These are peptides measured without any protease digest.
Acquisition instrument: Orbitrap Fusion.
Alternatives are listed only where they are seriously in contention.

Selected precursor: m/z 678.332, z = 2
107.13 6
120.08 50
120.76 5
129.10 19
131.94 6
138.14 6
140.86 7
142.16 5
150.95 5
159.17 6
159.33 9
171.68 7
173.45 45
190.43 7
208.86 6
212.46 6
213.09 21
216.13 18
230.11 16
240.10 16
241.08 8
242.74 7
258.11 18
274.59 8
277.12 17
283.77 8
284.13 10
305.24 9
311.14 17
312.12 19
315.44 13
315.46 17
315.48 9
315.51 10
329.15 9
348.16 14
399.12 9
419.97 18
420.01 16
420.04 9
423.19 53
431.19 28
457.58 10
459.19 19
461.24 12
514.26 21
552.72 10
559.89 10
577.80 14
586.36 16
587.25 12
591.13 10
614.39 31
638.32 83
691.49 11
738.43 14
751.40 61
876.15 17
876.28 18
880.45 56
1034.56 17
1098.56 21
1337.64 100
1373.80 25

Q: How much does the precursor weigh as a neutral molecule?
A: Taking the proton mass 1.00728 off the m/z and then multiplying by 2 gives 1354.649 Da.

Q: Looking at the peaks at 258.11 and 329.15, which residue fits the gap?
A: The difference is 71.04, which corresponds to alanine (A), residue mass 71.04.

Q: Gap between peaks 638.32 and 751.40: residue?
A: The gap amounts to 113.08; the matching residue is leucine or isoleucine (L/I) at residue mass 113.08.

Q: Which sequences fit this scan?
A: {"QEAFEISKKEM[Oxidation]": "secure"}

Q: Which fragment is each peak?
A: {"y3": 423.19, "y5": 638.32, "y6": 751.40, "y7": 880.45, "y8²⁺": 514.26, "y9": 1098.56, "b2": 258.11, "b3": 329.15, "y9-CH4SO": 1034.56, "b2-H2O": 240.10, "b2-NH3": 241.08, "b3-H2O": 311.14, "b3-NH3": 312.12, "b4-NH3": 459.19, "b5-H2O": 587.25, "a2": 230.11, "internal-SK": 216.13, "internal-FE": 277.12, "internal-EAF": 348.16, "internal-AFEI": 461.24, "imm. F": 120.08}

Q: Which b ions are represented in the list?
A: b2 and b3.

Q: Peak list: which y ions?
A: y3, y5, y6, y7, y8 and y9.